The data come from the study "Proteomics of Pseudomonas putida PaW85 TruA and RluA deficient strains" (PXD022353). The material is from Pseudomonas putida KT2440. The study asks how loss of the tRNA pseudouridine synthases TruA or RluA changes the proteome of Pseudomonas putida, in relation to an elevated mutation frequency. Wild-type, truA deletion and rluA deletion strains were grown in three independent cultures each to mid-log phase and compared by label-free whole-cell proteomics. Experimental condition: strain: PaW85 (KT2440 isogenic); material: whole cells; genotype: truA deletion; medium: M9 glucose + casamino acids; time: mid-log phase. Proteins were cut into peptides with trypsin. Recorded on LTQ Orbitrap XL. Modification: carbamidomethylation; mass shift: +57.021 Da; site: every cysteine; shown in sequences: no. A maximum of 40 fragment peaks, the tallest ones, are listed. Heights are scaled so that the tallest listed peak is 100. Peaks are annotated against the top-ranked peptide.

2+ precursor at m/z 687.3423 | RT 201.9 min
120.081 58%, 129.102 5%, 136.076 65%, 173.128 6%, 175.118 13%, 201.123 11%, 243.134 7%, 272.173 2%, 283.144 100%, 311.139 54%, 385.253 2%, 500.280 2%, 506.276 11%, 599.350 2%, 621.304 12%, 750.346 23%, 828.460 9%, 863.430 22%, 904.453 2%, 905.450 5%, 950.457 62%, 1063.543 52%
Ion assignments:
y1 +R 175.118
y4 +SLM 506.276
y5 +D 621.304
y6 +E 750.346
y7 +L 863.430
y8 +S 950.457
y9 +L 1063.543
b2 +FY 311.139
a2 283.144
int LS-28 173.128
int LS 201.123
int LE 243.134
imm. F 120.081
imm. Y 136.076
ID: FYLSLEDSLMR
Confidence: almost certain, 99%
Mods: none | Elemental formula: C62H96N14O19S | Monoisotopic mass: 1372.6697 Da | Bond coverage: 7 of 10 | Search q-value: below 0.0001 | Neutral mass: 1372.670 Da